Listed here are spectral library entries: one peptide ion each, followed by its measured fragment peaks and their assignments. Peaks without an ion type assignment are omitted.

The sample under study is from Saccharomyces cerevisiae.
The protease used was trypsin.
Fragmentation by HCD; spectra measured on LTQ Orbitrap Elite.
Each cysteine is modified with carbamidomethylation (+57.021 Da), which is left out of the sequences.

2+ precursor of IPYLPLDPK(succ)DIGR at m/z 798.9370
'183.1480': 26 a2
'211.1442': 109 b2
'233.1266': 34 int PY-CO
'261.1240': 126 int PY
'326.1700': 21 int PK(succ)
'345.2253': 37 y3
'374.2076': 502 b3
'459.2992': 132 a4
'487.2910': 290 b4
'555.7941': 113 y9++
'612.3382': 76 y10++
'697.4267': 23 b6
'742.3945': 273 y12++
'785.4158': 238 y6
'812.4553': 88 b7
'900.4462': 70 y7
'1013.5322': 44 y8
'1110.5797': 999 y9
'1252.6531': 47 b10
'1386.7267': 99 y11
Estimated probability: 0.99

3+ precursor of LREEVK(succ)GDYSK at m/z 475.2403
'129.1026': 42 y1-H2O
'136.0761': 32 immonium Y
'147.1137': 21 y1
'234.1450': 91 y2
'253.1664': 17 b2-NH3
'264.6438': 48 b4++
'390.1854': 41 y6-H2O++
'397.2096': 95 y3
'399.1896': 116 y6++
'399.2364': 29 b3
'401.1675': 32 int K(succ)GD
'415.1939': 31 int REE
'419.2266': 50 b6-H2O++
'456.7441': 25 b7++
'469.2390': 48 precursor-H2O+++
'500.2864': 41 a4
'512.2374': 59 y4
'528.2784': 399 b4
'569.2568': 999 y5
'599.3575': 34 a5
'609.3392': 44 b5-H2O
'627.3477': 281 b5
'655.8214': 50 y10++
'797.3660': 333 y6
Estimated probability: 0.99

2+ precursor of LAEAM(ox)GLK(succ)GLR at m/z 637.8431
'157.1338': 361 a2
'175.1193': 188 y1
'185.1283': 692 b2
'201.0878': 122 int AE
'272.1255': 103 int AEA
'314.1708': 564 b3
'330.1130': 140 int EAM(ox)-H2O
'345.2246': 630 y3
'348.1206': 126 int EAM(ox)
'385.2082': 268 b4
'419.1618': 69 int AEAM(ox)
'445.7445': 167 y7++
'449.2591': 70 y8-CH4SO++
'481.2570': 291 y8++
'513.7864': 64 y9-CH4SO++
'532.2505': 188 b5
'545.7823': 234 y9++
'573.3369': 472 y4
'581.3060': 270 y10++
'605.8443': 421 precursor-CH4SO++
'628.8445': 176 precursor-H2O++
'674.3599': 109 a7
'686.4274': 135 y5
'702.3551': 98 b7
'743.4434': 999 y6
'890.4811': 647 y7
'897.5219': 152 y8-CH4SO
'930.4750': 72 b8
'961.5132': 886 y8
'987.4850': 64 b9
'1072.5619': 217 y9-H2O
'1090.5569': 597 y9
'1161.5927': 243 y10
Estimated probability: 0.99

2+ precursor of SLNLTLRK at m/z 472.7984
'129.1021': 96 y1-H2O
'147.1124': 48 y1
'173.1286': 675 a2
'201.1234': 325 b2
'315.1670': 259 b3
'372.7398': 409 y6++
'416.2988': 67 y3
'429.2832': 132 y7++
'464.2878': 107 precursor-NH3++
'517.3469': 460 y4
'630.4332': 284 y5
'727.4499': 176 y6-NH3
'744.4749': 999 y6
Estimated probability: 0.99